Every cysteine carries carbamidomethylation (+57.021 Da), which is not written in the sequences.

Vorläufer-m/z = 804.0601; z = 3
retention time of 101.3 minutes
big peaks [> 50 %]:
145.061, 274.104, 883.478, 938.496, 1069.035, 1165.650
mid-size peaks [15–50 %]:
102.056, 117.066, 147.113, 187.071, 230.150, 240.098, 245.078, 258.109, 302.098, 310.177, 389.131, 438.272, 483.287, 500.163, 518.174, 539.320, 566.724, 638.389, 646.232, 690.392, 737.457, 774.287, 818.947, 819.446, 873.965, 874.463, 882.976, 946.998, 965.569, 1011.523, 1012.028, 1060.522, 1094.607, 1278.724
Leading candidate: SGEDEQQEQTIAEDLVVTKYK
Assignment confidence: 0.99
Other possibilities: n/a
Modifications: none
Elemental formula: C102H164N26O41
Theoretical neutral mass: 2409.1547 Da
Intensity explained: 99%
Bond coverage: 17 of 20
Source protein: Proliferation-associated protein 2G4 (PA2G4, Q9UQ80)
Position in protein: 2-22
Observed mass: 2409.158 Da
Peaks accounted for:
- 147.113: y1 +K
- 310.177: y2 +Y
- 438.272: y3 +K
- 539.320: y4 +T
- 638.389: y5 +V
- 737.457: y6 +V
- 965.569: y8 +DL
- 483.287: y8(2+)
- 1094.607: y9 +E
- 1165.650: y10 +A
- 1278.724: y11 +I
- 690.392: y12(2+) +T
- 818.947: y14(2+) +EQ
- 882.976: y15(2+) +Q
- 946.998: y16(2+) +Q
- 1011.523: y17(2+) +E
- 1069.035: y18(2+) +D
- 145.061: b2 +SG
- 274.104: b3 +E
- 389.131: b4 +D
- 518.174: b5 +E
- 646.232: b6 +Q
- 774.287: b7 +Q
- 873.965: y15-H2O(2+)
- 874.463: y15-NH3(2+)
- 938.496: y16-NH3(2+)
- 1060.522: y18-NH3(2+)
- 500.163: b5-H2O
- 117.066: a2
- 187.071: internal GE
- 230.150: internal TK
- 240.098: internal EQ-H2O
- 245.078: internal ED
- 258.109: internal EQ
- 302.098: internal GED
- 102.056: E immonium
- 819.446: y14(2+) M+1
- 883.478: y15(2+) M+1
- 1012.028: y17(2+) M+1

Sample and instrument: The sample was prepared from Homo sapiens. Sample details: strain: K562; material: cytoplasmic fraction; extract: total protein; method: nanoLC-MS/MS Q Exactive Plus, data-dependent. The peptides come from proteins digested with trypsin. Peptide fragmentation: HCD.